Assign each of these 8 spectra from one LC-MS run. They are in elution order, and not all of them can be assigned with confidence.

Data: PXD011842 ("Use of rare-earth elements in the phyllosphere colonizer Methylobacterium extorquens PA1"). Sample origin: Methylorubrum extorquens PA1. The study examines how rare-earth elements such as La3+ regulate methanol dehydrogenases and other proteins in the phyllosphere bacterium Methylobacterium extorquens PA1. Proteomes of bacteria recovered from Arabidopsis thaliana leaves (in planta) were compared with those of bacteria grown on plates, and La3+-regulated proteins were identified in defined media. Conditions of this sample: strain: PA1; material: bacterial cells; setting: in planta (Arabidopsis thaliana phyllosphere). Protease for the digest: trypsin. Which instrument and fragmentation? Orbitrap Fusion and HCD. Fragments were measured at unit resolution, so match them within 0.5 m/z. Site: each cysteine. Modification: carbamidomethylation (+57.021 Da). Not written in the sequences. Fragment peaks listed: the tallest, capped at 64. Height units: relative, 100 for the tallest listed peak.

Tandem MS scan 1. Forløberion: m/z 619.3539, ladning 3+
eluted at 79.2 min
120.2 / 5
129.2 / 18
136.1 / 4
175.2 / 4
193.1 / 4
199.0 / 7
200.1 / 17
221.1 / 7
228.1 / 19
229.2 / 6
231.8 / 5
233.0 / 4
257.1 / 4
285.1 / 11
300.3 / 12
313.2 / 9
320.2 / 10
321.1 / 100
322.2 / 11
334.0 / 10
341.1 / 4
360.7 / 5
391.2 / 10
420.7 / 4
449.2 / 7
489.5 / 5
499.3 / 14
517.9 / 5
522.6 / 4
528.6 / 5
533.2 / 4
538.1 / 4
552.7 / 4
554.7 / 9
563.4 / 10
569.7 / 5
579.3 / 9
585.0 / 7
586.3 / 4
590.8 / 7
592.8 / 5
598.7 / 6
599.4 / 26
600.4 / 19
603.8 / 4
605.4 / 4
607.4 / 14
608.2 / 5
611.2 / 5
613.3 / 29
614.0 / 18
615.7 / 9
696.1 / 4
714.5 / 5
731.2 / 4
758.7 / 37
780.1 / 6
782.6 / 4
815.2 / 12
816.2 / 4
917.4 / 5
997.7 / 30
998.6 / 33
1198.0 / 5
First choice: GGIIGYVAKPWDPTLLR
Certainty: very high
Labelled peaks:
120.2 / 5 "?"
129.2 / 18 "?"
136.1 / 4 "Imm-Y"
175.2 / 4 "y1"
193.1 / 4 "?"
199.0 / 7 "?"
200.1 / 17 "a3"
221.1 / 7 "?"
228.1 / 19 "b3"
229.2 / 6 "?"
231.8 / 5 "?"
233.0 / 4 "?"
257.1 / 4 "?"
285.1 / 11 "?"
300.3 / 12 "y5(2+)"
313.2 / 9 "a4"
320.2 / 10 "?"
321.1 / 100 "?"
322.2 / 11 "?"
334.0 / 10 "?"
341.1 / 4 "b4"
360.7 / 5 "?"
391.2 / 10 "?"
420.7 / 4 "?"
449.2 / 7 "?"
489.5 / 5 "?"
499.3 / 14 "y8(2+)"
517.9 / 5 "?"
522.6 / 4 "?"
528.6 / 5 "?"
533.2 / 4 "?"
538.1 / 4 "?"
552.7 / 4 "?"
554.7 / 9 "?"
563.4 / 10 "?"
569.7 / 5 "?"
579.3 / 9 "?"
585.0 / 7 "?"
586.3 / 4 "?"
590.8 / 7 "?"
592.8 / 5 "?"
598.7 / 6 "?"
599.4 / 26 "y5"
600.4 / 19 "?"
603.8 / 4 "?"
605.4 / 4 "?"
607.4 / 14 "?"
608.2 / 5 "?"
611.2 / 5 "?"
613.3 / 29 "?"
614.0 / 18 "?"
615.7 / 9 "?"
696.1 / 4 "?"
714.5 / 5 "y6"
731.2 / 4 "?"
758.7 / 37 "y13(2+)"
780.1 / 6 "?"
782.6 / 4 "?"
815.2 / 12 "y14(2+)"
816.2 / 4 "?"
917.4 / 5 "?"
997.7 / 30 "y8"
998.6 / 33 "?"
1198.0 / 5 "?"

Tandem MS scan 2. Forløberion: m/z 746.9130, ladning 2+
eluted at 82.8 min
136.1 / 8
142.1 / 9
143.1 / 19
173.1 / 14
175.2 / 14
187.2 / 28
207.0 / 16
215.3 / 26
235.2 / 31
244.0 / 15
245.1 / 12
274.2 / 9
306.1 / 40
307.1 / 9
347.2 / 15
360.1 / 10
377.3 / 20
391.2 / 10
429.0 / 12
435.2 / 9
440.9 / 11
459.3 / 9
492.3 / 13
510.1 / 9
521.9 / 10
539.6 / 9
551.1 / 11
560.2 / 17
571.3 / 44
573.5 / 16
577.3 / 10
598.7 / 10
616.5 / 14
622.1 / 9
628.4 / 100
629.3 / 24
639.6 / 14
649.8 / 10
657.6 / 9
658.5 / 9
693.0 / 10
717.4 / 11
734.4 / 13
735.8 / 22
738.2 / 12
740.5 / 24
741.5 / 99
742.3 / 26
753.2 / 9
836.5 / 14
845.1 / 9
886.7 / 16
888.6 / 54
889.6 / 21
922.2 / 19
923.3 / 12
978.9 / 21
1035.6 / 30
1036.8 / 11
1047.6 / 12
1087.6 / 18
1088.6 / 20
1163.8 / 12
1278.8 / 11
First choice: ITDQFFLGPSLVR
Certainty: very high
Labelled peaks:
136.1 / 8 "?"
142.1 / 9 "?"
143.1 / 19 "?"
173.1 / 14 "?"
175.2 / 14 "y1"
187.2 / 28 "a2"
207.0 / 16 "?"
215.3 / 26 "b2"
235.2 / 31 "?"
244.0 / 15 "?"
245.1 / 12 "?"
274.2 / 9 "y2"
306.1 / 40 "?"
307.1 / 9 "?"
347.2 / 15 "?"
360.1 / 10 "?"
377.3 / 20 "?"
391.2 / 10 "?"
429.0 / 12 "?"
435.2 / 9 "?"
440.9 / 11 "?"
459.3 / 9 "?"
492.3 / 13 "?"
510.1 / 9 "?"
521.9 / 10 "?"
539.6 / 9 "?"
551.1 / 11 "?"
560.2 / 17 "?"
571.3 / 44 "y5"
573.5 / 16 "?"
577.3 / 10 "a5"
598.7 / 10 "?"
616.5 / 14 "?"
622.1 / 9 "?"
628.4 / 100 "y6"
629.3 / 24 "y6 13C"
639.6 / 14 "?"
649.8 / 10 "?"
657.6 / 9 "?"
658.5 / 9 "?"
693.0 / 10 "?"
717.4 / 11 "?"
734.4 / 13 "b6-H2O"
735.8 / 22 "?"
738.2 / 12 "precursor-H2O(2+)"
740.5 / 24 "?"
741.5 / 99 "y7"
742.3 / 26 "?"
753.2 / 9 "?"
836.5 / 14 "?"
845.1 / 9 "?"
886.7 / 16 "?"
888.6 / 54 "y8"
889.6 / 21 "y8 13C"
922.2 / 19 "?"
923.3 / 12 "?"
978.9 / 21 "?"
1035.6 / 30 "y9"
1036.8 / 11 "y9 13C"
1047.6 / 12 "?"
1087.6 / 18 "?"
1088.6 / 20 "b10-H2O"
1163.8 / 12 "y10"
1278.8 / 11 "y11"

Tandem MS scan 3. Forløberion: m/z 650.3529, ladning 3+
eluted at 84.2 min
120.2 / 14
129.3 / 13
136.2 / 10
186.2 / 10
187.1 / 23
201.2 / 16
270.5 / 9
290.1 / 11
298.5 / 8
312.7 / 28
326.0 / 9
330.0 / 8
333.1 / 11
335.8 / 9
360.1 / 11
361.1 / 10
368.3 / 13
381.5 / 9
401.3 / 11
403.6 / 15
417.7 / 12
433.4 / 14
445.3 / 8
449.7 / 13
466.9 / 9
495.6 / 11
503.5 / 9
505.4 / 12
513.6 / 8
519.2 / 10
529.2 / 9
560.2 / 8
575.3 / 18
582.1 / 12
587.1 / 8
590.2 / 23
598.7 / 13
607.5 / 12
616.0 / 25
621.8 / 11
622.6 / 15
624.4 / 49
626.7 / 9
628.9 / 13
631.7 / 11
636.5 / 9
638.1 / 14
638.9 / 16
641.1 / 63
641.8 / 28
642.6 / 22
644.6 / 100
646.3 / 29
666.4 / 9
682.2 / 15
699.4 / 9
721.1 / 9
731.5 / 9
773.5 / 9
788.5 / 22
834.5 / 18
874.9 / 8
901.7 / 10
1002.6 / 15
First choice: (-17.03)-QQNRNPLLTLDIGADGLK
Certainty: very high
Labelled peaks:
120.2 / 14 "?"
129.3 / 13 "?"
136.2 / 10 "?"
186.2 / 10 "?"
187.1 / 23 "?"
201.2 / 16 "?"
270.5 / 9 "?"
290.1 / 11 "?"
298.5 / 8 "?"
312.7 / 28 "b5(2+)"
326.0 / 9 "?"
330.0 / 8 "?"
333.1 / 11 "?"
335.8 / 9 "?"
360.1 / 11 "?"
361.1 / 10 "?"
368.3 / 13 "?"
381.5 / 9 "?"
401.3 / 11 "?"
403.6 / 15 "?"
417.7 / 12 "?"
433.4 / 14 "?"
445.3 / 8 "?"
449.7 / 13 "?"
466.9 / 9 "?"
495.6 / 11 "?"
503.5 / 9 "y5"
505.4 / 12 "?"
513.6 / 8 "?"
519.2 / 10 "?"
529.2 / 9 "?"
560.2 / 8 "y6"
575.3 / 18 "?"
582.1 / 12 "?"
587.1 / 8 "?"
590.2 / 23 "?"
598.7 / 13 "?"
607.5 / 12 "?"
616.0 / 25 "?"
621.8 / 11 "?"
622.6 / 15 "?"
624.4 / 49 "b5"
626.7 / 9 "?"
628.9 / 13 "?"
631.7 / 11 "?"
636.5 / 9 "?"
638.1 / 14 "?"
638.9 / 16 "b11(2+)"
641.1 / 63 "?"
641.8 / 28 "?"
642.6 / 22 "?"
644.6 / 100 "precursor-H2O(3+)"
646.3 / 29 "?"
666.4 / 9 "?"
682.2 / 15 "?"
699.4 / 9 "?"
721.1 / 9 "?"
731.5 / 9 "?"
773.5 / 9 "?"
788.5 / 22 "y8"
834.5 / 18 "b7"
874.9 / 8 "?"
901.7 / 10 "y9"
1002.6 / 15 "y10"

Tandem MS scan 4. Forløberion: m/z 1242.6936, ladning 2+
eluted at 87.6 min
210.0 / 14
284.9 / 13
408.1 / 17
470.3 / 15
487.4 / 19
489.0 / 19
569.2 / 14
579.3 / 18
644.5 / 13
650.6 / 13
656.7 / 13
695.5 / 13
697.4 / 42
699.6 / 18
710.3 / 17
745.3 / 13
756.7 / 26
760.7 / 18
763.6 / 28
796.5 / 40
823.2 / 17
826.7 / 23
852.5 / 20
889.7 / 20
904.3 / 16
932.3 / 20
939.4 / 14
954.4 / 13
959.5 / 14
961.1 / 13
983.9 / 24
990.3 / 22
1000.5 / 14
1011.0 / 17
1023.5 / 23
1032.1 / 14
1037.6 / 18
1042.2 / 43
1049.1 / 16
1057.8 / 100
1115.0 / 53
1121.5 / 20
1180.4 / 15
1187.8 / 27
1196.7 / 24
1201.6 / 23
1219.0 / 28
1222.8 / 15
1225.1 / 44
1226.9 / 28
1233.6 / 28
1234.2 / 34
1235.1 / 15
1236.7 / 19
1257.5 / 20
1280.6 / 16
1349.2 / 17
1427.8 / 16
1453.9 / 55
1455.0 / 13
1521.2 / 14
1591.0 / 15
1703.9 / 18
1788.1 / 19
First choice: AISVPTLVLHGEDDQIVPIVAAAR
Certainty: high
Labelled peaks:
210.0 / 14 "?"
284.9 / 13 "?"
408.1 / 17 "?"
470.3 / 15 "y5-NH3"
487.4 / 19 "y5"
489.0 / 19 "?"
569.2 / 14 "b6"
579.3 / 18 "?"
644.5 / 13 "?"
650.6 / 13 "?"
656.7 / 13 "?"
695.5 / 13 "?"
697.4 / 42 "y7"
699.6 / 18 "?"
710.3 / 17 "?"
745.3 / 13 "?"
756.7 / 26 "?"
760.7 / 18 "?"
763.6 / 28 "b8-H2O"
796.5 / 40 "y8"
823.2 / 17 "?"
826.7 / 23 "?"
852.5 / 20 "y16(2+)"
889.7 / 20 "?"
904.3 / 16 "?"
932.3 / 20 "?"
939.4 / 14 "?"
954.4 / 13 "?"
959.5 / 14 "?"
961.1 / 13 "?"
983.9 / 24 "?"
990.3 / 22 "?"
1000.5 / 14 "?"
1011.0 / 17 "?"
1023.5 / 23 "?"
1032.1 / 14 "?"
1037.6 / 18 "y10"
1042.2 / 43 "?"
1049.1 / 16 "?"
1057.8 / 100 "y20(2+)"
1115.0 / 53 "?"
1121.5 / 20 "?"
1180.4 / 15 "?"
1187.8 / 27 "?"
1196.7 / 24 "?"
1201.6 / 23 "?"
1219.0 / 28 "?"
1222.8 / 15 "?"
1225.1 / 44 "?"
1226.9 / 28 "?"
1233.6 / 28 "precursor-H2O(2+)"
1234.2 / 34 "?"
1235.1 / 15 "?"
1236.7 / 19 "?"
1257.5 / 20 "?"
1280.6 / 16 "?"
1349.2 / 17 "?"
1427.8 / 16 "?"
1453.9 / 55 "y14"
1455.0 / 13 "y14 13C"
1521.2 / 14 "?"
1591.0 / 15 "y15"
1703.9 / 18 "y16"
1788.1 / 19 "b17"

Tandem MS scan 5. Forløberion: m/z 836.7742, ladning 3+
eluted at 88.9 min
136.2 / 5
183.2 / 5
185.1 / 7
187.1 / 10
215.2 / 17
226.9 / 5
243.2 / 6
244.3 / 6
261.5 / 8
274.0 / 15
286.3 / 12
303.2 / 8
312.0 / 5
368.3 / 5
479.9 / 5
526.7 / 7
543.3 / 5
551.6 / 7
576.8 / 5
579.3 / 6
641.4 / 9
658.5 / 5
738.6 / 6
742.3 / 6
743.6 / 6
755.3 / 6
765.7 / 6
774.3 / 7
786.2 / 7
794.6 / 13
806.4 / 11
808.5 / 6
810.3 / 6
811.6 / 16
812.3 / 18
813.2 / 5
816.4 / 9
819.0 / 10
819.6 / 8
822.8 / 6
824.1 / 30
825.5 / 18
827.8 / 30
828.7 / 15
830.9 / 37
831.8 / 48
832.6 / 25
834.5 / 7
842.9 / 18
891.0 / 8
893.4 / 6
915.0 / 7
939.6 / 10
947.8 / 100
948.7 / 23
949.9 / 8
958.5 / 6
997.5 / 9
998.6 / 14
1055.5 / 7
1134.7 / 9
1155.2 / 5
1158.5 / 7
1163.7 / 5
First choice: ELSGEVPILGVCLGHQAIGAAFGGR
Certainty: low
Labelled peaks:
136.2 / 5 "?"
183.2 / 5 "?"
185.1 / 7 "?"
187.1 / 10 "?"
215.2 / 17 "a2 or y2-NH3"
226.9 / 5 "?"
243.2 / 6 "b2"
244.3 / 6 "?"
261.5 / 8 "?"
274.0 / 15 "?"
286.3 / 12 "?"
303.2 / 8 "?"
312.0 / 5 "?"
368.3 / 5 "?"
479.9 / 5 "?"
526.7 / 7 "?"
543.3 / 5 "?"
551.6 / 7 "?"
576.8 / 5 "?"
579.3 / 6 "?"
641.4 / 9 "?"
658.5 / 5 "?"
738.6 / 6 "?"
742.3 / 6 "?"
743.6 / 6 "?"
755.3 / 6 "?"
765.7 / 6 "?"
774.3 / 7 "?"
786.2 / 7 "y16(2+)"
794.6 / 13 "?"
806.4 / 11 "?"
808.5 / 6 "?"
810.3 / 6 "?"
811.6 / 16 "?"
812.3 / 18 "?"
813.2 / 5 "?"
816.4 / 9 "?"
819.0 / 10 "?"
819.6 / 8 "y9"
822.8 / 6 "?"
824.1 / 30 "?"
825.5 / 18 "b8"
827.8 / 30 "?"
828.7 / 15 "?"
830.9 / 37 "precursor-H2O(3+)"
831.8 / 48 "?"
832.6 / 25 "?"
834.5 / 7 "?"
842.9 / 18 "y17(2+)"
891.0 / 8 "?"
893.4 / 6 "?"
915.0 / 7 "?"
939.6 / 10 "?"
947.8 / 100 "y19(2+)"
948.7 / 23 "?"
949.9 / 8 "?"
958.5 / 6 "?"
997.5 / 9 "y20(2+)"
998.6 / 14 "?"
1055.5 / 7 "?"
1134.7 / 9 "?"
1155.2 / 5 "?"
1158.5 / 7 "?"
1163.7 / 5 "?"

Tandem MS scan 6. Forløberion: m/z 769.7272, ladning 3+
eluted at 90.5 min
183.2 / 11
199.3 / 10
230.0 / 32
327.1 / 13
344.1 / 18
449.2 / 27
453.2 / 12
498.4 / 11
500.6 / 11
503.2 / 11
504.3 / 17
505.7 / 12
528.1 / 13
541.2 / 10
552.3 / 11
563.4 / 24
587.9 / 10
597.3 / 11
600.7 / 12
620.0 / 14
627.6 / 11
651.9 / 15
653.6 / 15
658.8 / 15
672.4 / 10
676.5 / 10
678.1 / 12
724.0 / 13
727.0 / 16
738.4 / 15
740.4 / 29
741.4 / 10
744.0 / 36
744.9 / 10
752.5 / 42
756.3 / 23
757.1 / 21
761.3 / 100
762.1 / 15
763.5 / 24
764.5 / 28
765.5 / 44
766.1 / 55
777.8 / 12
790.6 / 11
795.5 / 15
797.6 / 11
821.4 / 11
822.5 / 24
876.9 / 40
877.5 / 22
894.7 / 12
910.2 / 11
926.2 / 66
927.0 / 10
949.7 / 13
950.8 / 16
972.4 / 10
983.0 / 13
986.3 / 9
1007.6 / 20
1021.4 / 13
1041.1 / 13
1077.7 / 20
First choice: NDNIVYIGDLIQKSEGEMLR
Certainty: high
Labelled peaks:
183.2 / 11 "?"
199.3 / 10 "?"
230.0 / 32 "b2"
327.1 / 13 "b3-NH3"
344.1 / 18 "b3"
449.2 / 27 "?"
453.2 / 12 "?"
498.4 / 11 "?"
500.6 / 11 "?"
503.2 / 11 "?"
504.3 / 17 "?"
505.7 / 12 "?"
528.1 / 13 "?"
541.2 / 10 "?"
552.3 / 11 "?"
563.4 / 24 "?"
587.9 / 10 "?"
597.3 / 11 "?"
600.7 / 12 "?"
620.0 / 14 "?"
627.6 / 11 "?"
651.9 / 15 "?"
653.6 / 15 "?"
658.8 / 15 "?"
672.4 / 10 "?"
676.5 / 10 "?"
678.1 / 12 "?"
724.0 / 13 "?"
727.0 / 16 "?"
738.4 / 15 "y13(2+)"
740.4 / 29 "?"
741.4 / 10 "?"
744.0 / 36 "b13(2+)"
744.9 / 10 "?"
752.5 / 42 "?"
756.3 / 23 "?"
757.1 / 21 "?"
761.3 / 100 "?"
762.1 / 15 "?"
763.5 / 24 "?"
764.5 / 28 "?"
765.5 / 44 "?"
766.1 / 55 "?"
777.8 / 12 "?"
790.6 / 11 "?"
795.5 / 15 "?"
797.6 / 11 "?"
821.4 / 11 "y7"
822.5 / 24 "?"
876.9 / 40 "y15(2+)"
877.5 / 22 "?"
894.7 / 12 "?"
910.2 / 11 "?"
926.2 / 66 "y16(2+)"
927.0 / 10 "?"
949.7 / 13 "?"
950.8 / 16 "?"
972.4 / 10 "?"
983.0 / 13 "?"
986.3 / 9 "?"
1007.6 / 20 "?"
1021.4 / 13 "?"
1041.1 / 13 "?"
1077.7 / 20 "y9"

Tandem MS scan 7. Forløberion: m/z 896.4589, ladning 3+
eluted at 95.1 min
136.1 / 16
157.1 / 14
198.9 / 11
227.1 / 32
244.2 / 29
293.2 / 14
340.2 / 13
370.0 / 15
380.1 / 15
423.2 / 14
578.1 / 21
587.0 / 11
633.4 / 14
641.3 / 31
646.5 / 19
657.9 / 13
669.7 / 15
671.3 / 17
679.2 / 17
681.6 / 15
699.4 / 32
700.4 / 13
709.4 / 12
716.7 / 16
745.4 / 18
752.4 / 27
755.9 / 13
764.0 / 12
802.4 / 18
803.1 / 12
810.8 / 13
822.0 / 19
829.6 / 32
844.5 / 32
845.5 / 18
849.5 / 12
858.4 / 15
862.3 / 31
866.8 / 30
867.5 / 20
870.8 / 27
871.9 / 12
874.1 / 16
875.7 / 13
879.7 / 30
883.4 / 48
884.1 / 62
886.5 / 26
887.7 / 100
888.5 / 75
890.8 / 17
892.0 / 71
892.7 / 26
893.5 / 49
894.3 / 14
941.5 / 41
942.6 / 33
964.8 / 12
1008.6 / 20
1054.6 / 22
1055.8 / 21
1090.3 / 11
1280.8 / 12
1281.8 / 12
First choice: ALPSGQFEVVYESPELIEPNPFPK
Certainty: high
Labelled peaks:
136.1 / 16 "Imm-Y"
157.1 / 14 "a2"
198.9 / 11 "?"
227.1 / 32 "?"
244.2 / 29 "y2"
293.2 / 14 "?"
340.2 / 13 "?"
370.0 / 15 "?"
380.1 / 15 "?"
423.2 / 14 "?"
578.1 / 21 "?"
587.0 / 11 "?"
633.4 / 14 "?"
641.3 / 31 "?"
646.5 / 19 "?"
657.9 / 13 "?"
669.7 / 15 "?"
671.3 / 17 "?"
679.2 / 17 "?"
681.6 / 15 "?"
699.4 / 32 "y6"
700.4 / 13 "y6 13C"
709.4 / 12 "?"
716.7 / 16 "?"
745.4 / 18 "?"
752.4 / 27 "?"
755.9 / 13 "?"
764.0 / 12 "?"
802.4 / 18 "?"
803.1 / 12 "?"
810.8 / 13 "?"
822.0 / 19 "?"
829.6 / 32 "?"
844.5 / 32 "?"
845.5 / 18 "?"
849.5 / 12 "?"
858.4 / 15 "?"
862.3 / 31 "?"
866.8 / 30 "?"
867.5 / 20 "?"
870.8 / 27 "?"
871.9 / 12 "?"
874.1 / 16 "b16(2+)"
875.7 / 13 "?"
879.7 / 30 "y15(2+)"
883.4 / 48 "?"
884.1 / 62 "?"
886.5 / 26 "?"
887.7 / 100 "?"
888.5 / 75 "?"
890.8 / 17 "precursor-H2O(3+)"
892.0 / 71 "?"
892.7 / 26 "?"
893.5 / 49 "?"
894.3 / 14 "?"
941.5 / 41 "y8"
942.6 / 33 "?"
964.8 / 12 "?"
1008.6 / 20 "?"
1054.6 / 22 "y9"
1055.8 / 21 "?"
1090.3 / 11 "?"
1280.8 / 12 "y11"
1281.8 / 12 "?"

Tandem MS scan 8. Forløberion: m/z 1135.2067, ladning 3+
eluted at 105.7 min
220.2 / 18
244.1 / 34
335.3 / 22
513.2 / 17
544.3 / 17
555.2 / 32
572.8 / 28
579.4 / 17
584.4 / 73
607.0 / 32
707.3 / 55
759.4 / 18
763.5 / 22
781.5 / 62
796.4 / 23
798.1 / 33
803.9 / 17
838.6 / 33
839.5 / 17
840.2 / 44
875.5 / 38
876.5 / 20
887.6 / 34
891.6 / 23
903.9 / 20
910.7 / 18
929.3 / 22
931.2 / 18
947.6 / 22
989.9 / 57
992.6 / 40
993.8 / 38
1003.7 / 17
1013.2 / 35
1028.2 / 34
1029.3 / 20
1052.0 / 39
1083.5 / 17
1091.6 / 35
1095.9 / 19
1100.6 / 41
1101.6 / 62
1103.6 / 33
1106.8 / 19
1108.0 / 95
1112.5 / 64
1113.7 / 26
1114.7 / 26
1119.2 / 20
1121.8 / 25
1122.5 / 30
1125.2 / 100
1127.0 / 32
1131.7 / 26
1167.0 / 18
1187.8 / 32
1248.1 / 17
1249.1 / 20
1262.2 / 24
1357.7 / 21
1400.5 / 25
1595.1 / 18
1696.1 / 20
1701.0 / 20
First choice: TGVNSLM(+15.99)GVAPTAQDFVTQAVISDMFEDQTSK
Certainty: low
Labelled peaks:
220.2 / 18 "?"
244.1 / 34 "?"
335.3 / 22 "y3"
513.2 / 17 "?"
544.3 / 17 "?"
555.2 / 32 "?"
572.8 / 28 "?"
579.4 / 17 "?"
584.4 / 73 "?"
607.0 / 32 "?"
707.3 / 55 "y6"
759.4 / 18 "b8-NH3"
763.5 / 22 "?"
781.5 / 62 "?"
796.4 / 23 "?"
798.1 / 33 "?"
803.9 / 17 "?"
838.6 / 33 "?"
839.5 / 17 "?"
840.2 / 44 "?"
875.5 / 38 "b9"
876.5 / 20 "b9 13C"
887.6 / 34 "?"
891.6 / 23 "?"
903.9 / 20 "b18(2+)"
910.7 / 18 "?"
929.3 / 22 "?"
931.2 / 18 "?"
947.6 / 22 "?"
989.9 / 57 "?"
992.6 / 40 "?"
993.8 / 38 "?"
1003.7 / 17 "?"
1013.2 / 35 "?"
1028.2 / 34 "?"
1029.3 / 20 "?"
1052.0 / 39 "?"
1083.5 / 17 "y9-NH3"
1091.6 / 35 "?"
1095.9 / 19 "?"
1100.6 / 41 "y9"
1101.6 / 62 "?"
1103.6 / 33 "?"
1106.8 / 19 "?"
1108.0 / 95 "?"
1112.5 / 64 "?"
1113.7 / 26 "?"
1114.7 / 26 "?"
1119.2 / 20 "?"
1121.8 / 25 "y20-H2O(2+)"
1122.5 / 30 "?"
1125.2 / 100 "?"
1127.0 / 32 "?"
1131.7 / 26 "?"
1167.0 / 18 "?"
1187.8 / 32 "y10"
1248.1 / 17 "?"
1249.1 / 20 "?"
1262.2 / 24 "?"
1357.7 / 21 "?"
1400.5 / 25 "?"
1595.1 / 18 "?"
1696.1 / 20 "?"
1701.0 / 20 "?"